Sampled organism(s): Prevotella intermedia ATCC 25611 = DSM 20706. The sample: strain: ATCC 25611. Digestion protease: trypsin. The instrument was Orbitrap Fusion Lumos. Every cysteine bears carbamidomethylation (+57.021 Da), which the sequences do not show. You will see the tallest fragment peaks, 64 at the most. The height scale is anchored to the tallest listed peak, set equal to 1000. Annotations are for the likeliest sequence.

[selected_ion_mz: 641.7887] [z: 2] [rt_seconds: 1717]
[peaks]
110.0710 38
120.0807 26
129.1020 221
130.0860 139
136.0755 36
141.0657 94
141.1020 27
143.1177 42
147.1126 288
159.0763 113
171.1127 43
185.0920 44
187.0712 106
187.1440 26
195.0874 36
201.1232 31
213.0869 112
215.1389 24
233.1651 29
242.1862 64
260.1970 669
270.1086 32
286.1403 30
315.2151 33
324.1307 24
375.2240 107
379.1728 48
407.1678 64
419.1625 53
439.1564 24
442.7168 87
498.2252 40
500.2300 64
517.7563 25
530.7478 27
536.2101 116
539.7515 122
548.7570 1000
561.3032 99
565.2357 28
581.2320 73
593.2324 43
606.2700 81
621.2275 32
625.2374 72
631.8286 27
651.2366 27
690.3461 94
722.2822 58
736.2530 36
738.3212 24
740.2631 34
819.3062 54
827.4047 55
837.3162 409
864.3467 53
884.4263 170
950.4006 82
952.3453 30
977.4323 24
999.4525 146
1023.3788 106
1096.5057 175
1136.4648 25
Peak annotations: {"H immonium": 110.0710, "y(1)-H2O+": 129.1020, "y(1)-NH3+": 130.0860, "y(1)+": 147.1126, "a(2)+": 159.0763, "int. DP-CO": 185.0920, "b(2)+": 187.0712, "int. GH": 195.0874, "int. DP": 213.0869, "y(2)-H2O+": 242.1862, "y(2)+": 260.1970, "int. PDG": 270.1086, "int. GHE": 324.1307, "y(3)+": 375.2240, "int. PDGH": 407.1678, "int. DGHE": 439.1564, "y(7)++": 442.7168, "y(8)++": 500.2300, "int. PDGHE": 536.2101, "y(9)-H2O++": 539.7515, "y(9)++": 548.7570, "y(4)+": 561.3032, "a(6)+": 565.2357, "b(6)+": 593.2324, "y(10)++": 606.2700, "y(5)+": 690.3461, "y(6)+": 827.4047, "y(7)+": 884.4263, "y(8)+": 999.4525, "b(9)+": 1023.3788, "y(9)+": 1096.5057, "b(10)+": 1136.4648}
Peptide call: ADPDGHEWDLK
Certainty: 99%
Alternatives: none
Mods: none; Elemental formula: C56H79N15O20; Calculated monoisotopic mass: 1281.5626 Da; Error: +0.2 ppm; Backbone bonds with an ion: 10 of 10; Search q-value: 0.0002; Neutral mass: 1281.563 Da